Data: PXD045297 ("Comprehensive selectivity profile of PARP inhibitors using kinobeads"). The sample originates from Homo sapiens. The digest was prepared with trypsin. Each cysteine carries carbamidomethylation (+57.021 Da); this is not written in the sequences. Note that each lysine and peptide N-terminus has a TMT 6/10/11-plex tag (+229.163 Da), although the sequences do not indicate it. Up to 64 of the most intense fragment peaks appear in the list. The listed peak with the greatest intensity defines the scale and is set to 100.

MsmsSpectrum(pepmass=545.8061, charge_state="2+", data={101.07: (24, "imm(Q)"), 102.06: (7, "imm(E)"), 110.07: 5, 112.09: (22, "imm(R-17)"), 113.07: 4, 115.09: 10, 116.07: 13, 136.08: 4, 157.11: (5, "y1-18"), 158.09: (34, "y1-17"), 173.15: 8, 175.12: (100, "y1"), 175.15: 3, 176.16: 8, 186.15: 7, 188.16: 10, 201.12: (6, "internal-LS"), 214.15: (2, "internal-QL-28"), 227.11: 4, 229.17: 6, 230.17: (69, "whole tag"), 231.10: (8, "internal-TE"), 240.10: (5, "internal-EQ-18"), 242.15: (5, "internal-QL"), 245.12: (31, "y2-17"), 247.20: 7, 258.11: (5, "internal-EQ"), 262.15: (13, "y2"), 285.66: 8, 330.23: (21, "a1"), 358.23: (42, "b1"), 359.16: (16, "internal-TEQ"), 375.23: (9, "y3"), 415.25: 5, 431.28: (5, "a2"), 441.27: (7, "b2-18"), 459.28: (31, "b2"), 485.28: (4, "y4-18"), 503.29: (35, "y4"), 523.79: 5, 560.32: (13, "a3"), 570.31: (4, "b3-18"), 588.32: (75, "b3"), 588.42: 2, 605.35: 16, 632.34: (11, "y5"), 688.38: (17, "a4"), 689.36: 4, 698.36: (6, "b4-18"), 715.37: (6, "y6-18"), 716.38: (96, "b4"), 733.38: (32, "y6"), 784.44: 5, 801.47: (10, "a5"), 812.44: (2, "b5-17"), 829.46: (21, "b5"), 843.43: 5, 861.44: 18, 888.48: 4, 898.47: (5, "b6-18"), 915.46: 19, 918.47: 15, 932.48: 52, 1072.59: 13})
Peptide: QTEQLSR
Certainty: very high, 99%
PTMs: only the fixed ones; Elemental formula: C42[13C]4H80N13[15N]O16; Calculated mass: 1089.5981 Da; Precursor error: -0.4 ppm; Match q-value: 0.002; Source protein: Tyrosine-protein kinase Fer (FER, P16591); Residues: 77-83; Taxon: Homo sapiens; Neutral mass: 1089.598 Da; Cleavage: one end was not made by the enzyme; Order taken from the database: none